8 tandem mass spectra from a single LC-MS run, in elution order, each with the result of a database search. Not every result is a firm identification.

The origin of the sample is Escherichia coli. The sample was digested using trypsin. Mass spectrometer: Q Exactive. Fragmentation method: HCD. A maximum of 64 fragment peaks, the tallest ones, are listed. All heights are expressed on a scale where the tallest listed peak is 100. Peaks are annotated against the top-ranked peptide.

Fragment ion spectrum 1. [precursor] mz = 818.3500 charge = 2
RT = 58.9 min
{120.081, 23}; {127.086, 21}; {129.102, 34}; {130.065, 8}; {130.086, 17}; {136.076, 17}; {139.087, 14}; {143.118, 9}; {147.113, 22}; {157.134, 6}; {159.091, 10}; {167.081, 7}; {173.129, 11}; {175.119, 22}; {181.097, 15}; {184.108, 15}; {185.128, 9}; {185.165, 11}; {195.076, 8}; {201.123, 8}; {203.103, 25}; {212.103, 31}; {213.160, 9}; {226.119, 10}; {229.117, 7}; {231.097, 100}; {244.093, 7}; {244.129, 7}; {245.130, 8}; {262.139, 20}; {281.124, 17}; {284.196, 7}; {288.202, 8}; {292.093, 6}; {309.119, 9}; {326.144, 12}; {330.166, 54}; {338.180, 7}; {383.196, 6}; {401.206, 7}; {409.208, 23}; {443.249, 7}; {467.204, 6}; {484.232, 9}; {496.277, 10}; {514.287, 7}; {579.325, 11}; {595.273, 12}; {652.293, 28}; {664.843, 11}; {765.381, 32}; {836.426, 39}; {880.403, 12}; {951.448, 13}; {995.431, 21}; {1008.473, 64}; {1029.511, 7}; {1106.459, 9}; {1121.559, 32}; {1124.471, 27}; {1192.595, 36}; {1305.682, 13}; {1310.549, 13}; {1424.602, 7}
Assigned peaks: 120.081 = imm F, 129.102 = y_1-H2O, 130.086 = y_1-NH3, 147.113 = y_1, 159.091 = imm W, 184.108 = a_2, 212.103 = b_2, 244.093 = int. GGE, 244.129 = y_2-H2O, 262.139 = y_2, 309.119 = b_3-NH3, 326.144 = b_3, 383.196 = y_7(2+), 409.208 = y_3, 595.273 = y_5, 652.293 = y_6, 765.381 = y_7, 880.403 = y_8, 995.431 = y_9, 1106.459 = y_10-H2O, 1124.471 = y_10, 1310.549 = y_11, 1424.602 = y_12
Ranked matches:
- (+57.02)-GPNWEDDLGGEFDK - moderate

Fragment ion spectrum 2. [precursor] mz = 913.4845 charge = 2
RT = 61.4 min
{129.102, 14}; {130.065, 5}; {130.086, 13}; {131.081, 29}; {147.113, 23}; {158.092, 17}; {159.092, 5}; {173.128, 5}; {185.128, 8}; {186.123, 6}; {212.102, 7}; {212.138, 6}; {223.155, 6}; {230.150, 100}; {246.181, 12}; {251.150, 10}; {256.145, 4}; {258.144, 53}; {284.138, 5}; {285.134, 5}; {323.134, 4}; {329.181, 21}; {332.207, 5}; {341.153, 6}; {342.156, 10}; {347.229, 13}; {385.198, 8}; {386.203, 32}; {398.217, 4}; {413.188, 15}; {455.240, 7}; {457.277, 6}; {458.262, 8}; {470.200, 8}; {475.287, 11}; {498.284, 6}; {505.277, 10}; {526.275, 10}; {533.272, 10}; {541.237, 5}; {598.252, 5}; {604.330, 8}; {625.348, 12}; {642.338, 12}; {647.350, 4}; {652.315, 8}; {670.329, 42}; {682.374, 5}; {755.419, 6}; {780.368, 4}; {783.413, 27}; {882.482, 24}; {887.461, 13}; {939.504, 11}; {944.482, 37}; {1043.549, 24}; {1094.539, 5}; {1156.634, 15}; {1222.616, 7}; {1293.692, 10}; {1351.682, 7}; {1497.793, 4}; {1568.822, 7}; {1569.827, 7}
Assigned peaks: 129.102 = y_1-H2O, 130.086 = y_1-NH3, 131.081 = a_1, 147.113 = y_1, 159.092 = imm W, 223.155 = int. HL-CO, 230.150 = a_2, 246.181 = y_2, 251.150 = int. HL, 256.145 = int. PW-CO, 258.144 = b_2, 284.138 = int. PW, 285.134 = int. FH, 329.181 = b_3, 342.156 = int. GFH, 347.229 = y_3, 386.203 = b_4, 398.217 = int. FHL, 455.240 = int. GFHL, 457.277 = y_4-H2O, 458.262 = y_4-NH3, 470.200 = int. GPWE, 475.287 = y_4, 505.277 = a_5, 533.272 = b_5, 541.237 = int. PWEQ, 604.330 = y_5, 642.338 = a_6, 647.350 = y_11(2+), 652.315 = b_6-H2O, 670.329 = b_6, 755.419 = a_7, 783.413 = b_7, 882.482 = b_8, 887.461 = y_7, 939.504 = b_9, 944.482 = y_8, 1043.549 = y_9, 1156.634 = y_10, 1293.692 = y_11, 1351.682 = b_12, 1497.793 = y_13, 1568.822 = y_14, 1569.827 = y_14+i
Ranked matches:
- (+57.02)-TVAGFHLVGPWEQTVK - moderate

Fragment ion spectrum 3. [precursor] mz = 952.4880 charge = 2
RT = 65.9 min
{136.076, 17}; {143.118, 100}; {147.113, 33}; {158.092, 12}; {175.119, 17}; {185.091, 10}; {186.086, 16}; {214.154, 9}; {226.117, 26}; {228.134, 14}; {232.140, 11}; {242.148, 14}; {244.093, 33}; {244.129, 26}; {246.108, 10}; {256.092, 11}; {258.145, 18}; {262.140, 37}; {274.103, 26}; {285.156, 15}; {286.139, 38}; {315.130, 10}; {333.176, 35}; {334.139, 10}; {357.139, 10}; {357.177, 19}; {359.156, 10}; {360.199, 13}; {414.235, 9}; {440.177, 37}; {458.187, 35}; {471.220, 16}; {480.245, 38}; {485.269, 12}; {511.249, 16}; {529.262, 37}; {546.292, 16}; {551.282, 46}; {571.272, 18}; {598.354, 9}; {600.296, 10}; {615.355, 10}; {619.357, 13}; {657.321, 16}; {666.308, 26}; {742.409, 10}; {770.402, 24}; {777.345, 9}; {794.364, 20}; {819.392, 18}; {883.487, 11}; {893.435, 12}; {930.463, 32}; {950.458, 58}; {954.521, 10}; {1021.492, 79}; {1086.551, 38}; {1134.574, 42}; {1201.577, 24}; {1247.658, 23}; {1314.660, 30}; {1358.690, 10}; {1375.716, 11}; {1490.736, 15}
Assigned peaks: 143.118 = a_1, 147.113 = y_1, 214.154 = int. QL-CO, 228.134 = int. VQ, 242.148 = int. QL, 244.093 = int. DQ, 244.129 = y_2-H2O, 258.145 = a_2, 262.140 = y_2, 285.156 = int. GVQ, 286.139 = b_2, 315.130 = int. QDA, 333.176 = y_3, 334.139 = int. DAF, 357.177 = int. DQL, 359.156 = int. DKD, 414.235 = b_3, 480.245 = y_4, 485.269 = int. KDQL, 511.249 = y_10(2+), 529.262 = b_4, 551.282 = y_5, 657.321 = b_5, 666.308 = y_6, 742.409 = a_6, 770.402 = b_6, 777.345 = y_7-NH3, 794.364 = y_7, 883.487 = b_7, 893.435 = y_8, 950.458 = y_9, 954.521 = b_8, 1021.492 = y_10, 1134.574 = y_11, 1247.658 = y_12, 1358.690 = y_13-NH3, 1375.716 = y_13, 1490.736 = y_14
Ranked matches:
- (+57.02)-LDKDQLIAGVQDAFADK - moderate

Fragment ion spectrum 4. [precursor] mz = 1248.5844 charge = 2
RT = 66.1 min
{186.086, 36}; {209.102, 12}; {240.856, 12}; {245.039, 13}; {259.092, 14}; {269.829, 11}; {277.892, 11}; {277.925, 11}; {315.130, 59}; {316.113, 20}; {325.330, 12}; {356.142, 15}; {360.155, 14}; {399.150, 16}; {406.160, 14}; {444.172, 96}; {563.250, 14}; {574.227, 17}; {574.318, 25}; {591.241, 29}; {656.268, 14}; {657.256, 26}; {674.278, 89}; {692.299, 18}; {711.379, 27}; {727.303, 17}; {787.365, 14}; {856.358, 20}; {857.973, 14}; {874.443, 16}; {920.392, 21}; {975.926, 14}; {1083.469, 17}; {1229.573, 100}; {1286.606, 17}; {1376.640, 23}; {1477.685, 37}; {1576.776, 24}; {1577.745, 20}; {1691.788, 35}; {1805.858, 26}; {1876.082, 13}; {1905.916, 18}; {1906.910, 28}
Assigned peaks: 186.086 = b_2, 209.102 = int. HA, 259.092 = int. EE, 315.130 = b_3, 316.113 = int. GEE, 356.142 = int. PEE, 406.160 = int. EEF, 444.172 = b_4, 574.318 = y_5, 591.241 = b_5, 656.268 = int. PEEYH, 674.278 = b_6-H2O, 692.299 = b_6, 711.379 = y_6, 727.303 = int. PEEYHA, 787.365 = b_7-H2O, 874.443 = y_7, 920.392 = b_8, 1229.573 = y_10, 1376.640 = y_11, 1477.685 = y_12, 1576.776 = y_13, 1691.788 = y_14, 1905.916 = y_16, 1906.910 = y_16+i
Ranked matches:
- (+57.02)-AGEEFTIDVTFPEEYHAENLK - moderate

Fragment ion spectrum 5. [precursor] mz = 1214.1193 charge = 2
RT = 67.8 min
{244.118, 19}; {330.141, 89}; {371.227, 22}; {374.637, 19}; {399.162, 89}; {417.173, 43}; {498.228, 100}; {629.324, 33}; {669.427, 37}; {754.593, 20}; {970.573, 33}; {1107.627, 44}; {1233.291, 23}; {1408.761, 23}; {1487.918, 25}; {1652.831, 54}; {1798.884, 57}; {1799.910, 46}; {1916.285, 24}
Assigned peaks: 330.141 = b_3, 371.227 = y_3-NH3, 399.162 = b_4-H2O, 417.173 = b_4, 498.228 = b_5-H2O, 629.324 = b_6, 669.427 = y_6, 970.573 = y_9, 1107.627 = y_10, 1408.761 = y_13
Ranked matches:
- (+57.02)-SGQSVIFNESVDHGPFPLAQLK - low

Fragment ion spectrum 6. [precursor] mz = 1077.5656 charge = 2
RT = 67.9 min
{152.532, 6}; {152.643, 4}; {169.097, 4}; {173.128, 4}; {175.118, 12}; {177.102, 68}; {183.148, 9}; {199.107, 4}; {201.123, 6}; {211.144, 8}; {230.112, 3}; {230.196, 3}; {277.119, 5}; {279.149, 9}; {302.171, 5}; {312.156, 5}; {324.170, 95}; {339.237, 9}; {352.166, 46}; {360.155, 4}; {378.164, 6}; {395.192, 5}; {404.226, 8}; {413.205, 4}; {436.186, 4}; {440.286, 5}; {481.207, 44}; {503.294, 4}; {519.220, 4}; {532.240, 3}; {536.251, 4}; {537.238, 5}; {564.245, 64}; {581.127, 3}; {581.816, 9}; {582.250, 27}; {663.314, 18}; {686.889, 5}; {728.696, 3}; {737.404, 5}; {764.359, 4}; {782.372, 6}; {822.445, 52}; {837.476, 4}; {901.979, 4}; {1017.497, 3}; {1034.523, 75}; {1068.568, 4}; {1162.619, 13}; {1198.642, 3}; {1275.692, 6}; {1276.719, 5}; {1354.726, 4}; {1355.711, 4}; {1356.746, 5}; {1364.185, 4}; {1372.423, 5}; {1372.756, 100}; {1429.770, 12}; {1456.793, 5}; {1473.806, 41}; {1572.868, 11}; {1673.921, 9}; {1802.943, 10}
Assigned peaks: 173.128 = int. TV-CO, 175.118 = y_1, 177.102 = a_1, 183.148 = int. PI-CO, 199.107 = int. TP, 201.123 = int. TV, 211.144 = int. PI, 230.112 = int. TQ, 277.119 = int. FE, 302.171 = int. TVT, 324.170 = a_2, 339.237 = int. PIK, 352.166 = b_2, 360.155 = int. FET-H2O, 378.164 = int. FET, 404.226 = y_3, 440.286 = int. TPIK, 481.207 = b_3, 503.294 = y_4, 532.240 = int. PDATF, 564.245 = b_4-H2O, 581.816 = y_10(2+), 582.250 = b_4, 663.314 = b_5-H2O, 686.889 = y_12(2+), 737.404 = y_13(2+), 764.359 = b_6-H2O, 782.372 = b_6, 822.445 = y_7, 901.979 = y_16(2+), 1017.497 = y_9-NH3, 1034.523 = y_9, 1068.568 = precursor-H2O(2+), 1162.619 = y_10, 1275.692 = y_11, 1355.711 = y_12-NH3, 1372.756 = y_12, 1456.793 = y_13-NH3, 1473.806 = y_13, 1572.868 = y_14, 1673.921 = y_15, 1802.943 = y_16
Ranked matches:
- (+57.02)-FFETVTPIKPDATFVTQR - moderate

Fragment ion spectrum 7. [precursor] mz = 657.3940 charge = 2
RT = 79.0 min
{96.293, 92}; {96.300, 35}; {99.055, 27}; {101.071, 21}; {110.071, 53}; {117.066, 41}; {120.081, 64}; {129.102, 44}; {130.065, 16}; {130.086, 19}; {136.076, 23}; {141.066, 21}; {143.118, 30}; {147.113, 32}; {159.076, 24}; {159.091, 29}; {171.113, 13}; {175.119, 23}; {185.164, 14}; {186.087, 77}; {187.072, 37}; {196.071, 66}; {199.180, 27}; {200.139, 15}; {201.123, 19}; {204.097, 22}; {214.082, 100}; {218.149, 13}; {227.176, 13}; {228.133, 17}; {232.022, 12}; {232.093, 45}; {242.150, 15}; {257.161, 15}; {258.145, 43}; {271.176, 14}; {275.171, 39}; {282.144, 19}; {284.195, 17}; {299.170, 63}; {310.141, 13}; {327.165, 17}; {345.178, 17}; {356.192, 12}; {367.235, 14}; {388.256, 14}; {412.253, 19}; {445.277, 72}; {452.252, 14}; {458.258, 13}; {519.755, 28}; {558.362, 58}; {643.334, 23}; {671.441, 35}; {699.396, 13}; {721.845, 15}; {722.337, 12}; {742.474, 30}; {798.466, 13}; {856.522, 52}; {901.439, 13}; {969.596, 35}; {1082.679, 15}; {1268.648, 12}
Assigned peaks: 101.071 = imm Q, 117.066 = a_1, 129.102 = y_1-H2O, 130.086 = y_1-NH3, 147.113 = y_1, 204.097 = a_2, 214.082 = b_2-H2O, 232.093 = b_2, 257.161 = y_2-H2O, 258.145 = y_2-NH3, 275.171 = y_2, 284.195 = int. LLG, 299.170 = int. LNA, 327.165 = b_3-H2O, 345.178 = b_3, 388.256 = y_3, 412.253 = int. LLNA, 445.277 = y_4, 458.258 = b_4, 558.362 = y_5, 643.334 = b_6, 671.441 = y_6, 742.474 = y_7, 856.522 = y_8, 969.596 = y_9, 1082.679 = y_10
Ranked matches:
- (+57.02)-SSLLNALLGLQK - moderate

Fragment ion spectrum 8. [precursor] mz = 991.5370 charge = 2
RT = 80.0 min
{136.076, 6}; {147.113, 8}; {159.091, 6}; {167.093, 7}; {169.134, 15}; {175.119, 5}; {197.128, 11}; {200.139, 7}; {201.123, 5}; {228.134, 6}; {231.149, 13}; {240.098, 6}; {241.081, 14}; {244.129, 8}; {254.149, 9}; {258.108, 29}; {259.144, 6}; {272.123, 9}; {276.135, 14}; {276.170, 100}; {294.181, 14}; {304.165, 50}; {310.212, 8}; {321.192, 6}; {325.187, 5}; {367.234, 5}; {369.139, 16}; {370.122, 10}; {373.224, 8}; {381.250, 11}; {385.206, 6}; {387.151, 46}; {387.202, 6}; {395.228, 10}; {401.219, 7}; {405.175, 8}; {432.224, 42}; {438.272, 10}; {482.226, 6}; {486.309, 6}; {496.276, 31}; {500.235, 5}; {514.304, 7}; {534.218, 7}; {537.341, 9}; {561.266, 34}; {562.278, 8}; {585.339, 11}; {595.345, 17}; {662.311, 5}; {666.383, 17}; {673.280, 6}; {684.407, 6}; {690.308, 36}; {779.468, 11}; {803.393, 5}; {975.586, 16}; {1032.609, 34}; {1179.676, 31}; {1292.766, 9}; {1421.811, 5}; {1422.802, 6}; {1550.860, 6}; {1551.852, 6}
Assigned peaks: 147.113 = y_1, 169.134 = int. PV-CO, 197.128 = int. PV, 201.123 = int. VT, 240.098 = int. QE-H2O, 254.149 = int. GPV, 258.108 = int. QE, 276.135 = int. FQ, 276.170 = a_2, 294.181 = y_2, 304.165 = b_2, 310.212 = int. PVL, 367.234 = int. GPVL, 369.139 = int. QEE-H2O, 381.250 = int. PVLA, 387.151 = int. QEE, 395.228 = y_3, 401.219 = int. FGPV, 405.175 = int. FQE, 432.224 = b_3, 496.276 = y_4, 500.235 = int. QEEI, 534.218 = int. FQEE, 561.266 = b_4, 595.345 = y_5, 662.311 = a_5, 666.383 = y_6, 673.280 = b_5-NH3, 690.308 = b_5, 779.468 = y_7, 803.393 = b_6, 975.586 = y_9, 1032.609 = y_10, 1179.676 = y_11, 1292.766 = y_12, 1421.811 = y_13, 1422.802 = y_13+i
Ranked matches:
- (+57.02)-VFQEEIFGPVLAVTTFK - moderate